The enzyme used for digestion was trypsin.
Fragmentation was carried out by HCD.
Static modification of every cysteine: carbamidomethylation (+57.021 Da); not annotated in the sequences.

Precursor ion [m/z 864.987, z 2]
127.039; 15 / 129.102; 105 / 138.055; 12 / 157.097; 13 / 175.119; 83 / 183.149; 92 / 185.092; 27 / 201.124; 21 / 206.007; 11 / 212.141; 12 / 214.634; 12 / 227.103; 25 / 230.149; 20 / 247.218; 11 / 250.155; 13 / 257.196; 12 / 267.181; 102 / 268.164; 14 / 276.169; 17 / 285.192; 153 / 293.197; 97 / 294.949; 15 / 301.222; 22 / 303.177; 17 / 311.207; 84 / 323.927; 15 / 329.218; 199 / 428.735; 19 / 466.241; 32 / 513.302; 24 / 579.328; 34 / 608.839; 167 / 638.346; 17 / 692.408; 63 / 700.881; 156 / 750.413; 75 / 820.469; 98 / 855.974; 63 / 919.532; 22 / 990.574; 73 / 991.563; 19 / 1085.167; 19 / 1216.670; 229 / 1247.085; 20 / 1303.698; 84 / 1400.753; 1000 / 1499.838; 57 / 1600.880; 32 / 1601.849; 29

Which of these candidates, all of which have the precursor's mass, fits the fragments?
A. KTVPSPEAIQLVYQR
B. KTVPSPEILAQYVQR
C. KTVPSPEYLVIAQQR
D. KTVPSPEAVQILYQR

KTVPSPEAVQILYQR, listed as D.

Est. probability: 99%
Assigned peaks: 157.097 = int. PS-CO; 175.119 = y1; 185.092 = int. PS; 201.124 = int. TV; 212.141 = b2-H2O; 227.103 = int. PE; 230.149 = b2; 301.222 = a3; 303.177 = y2; 311.207 = b3-H2O; 329.218 = b3; 466.241 = y3; 513.302 = b5; 579.328 = y4; 608.839 = y10^2; 638.346 = int. PEAVQI; 692.408 = y5; 700.881 = y12^2; 750.413 = y13^2; 820.469 = y6; 855.974 = p-H2O^2; 919.532 = y7; 990.574 = y8; 1216.670 = y10; 1303.698 = y11; 1400.753 = y12; 1600.880 = y14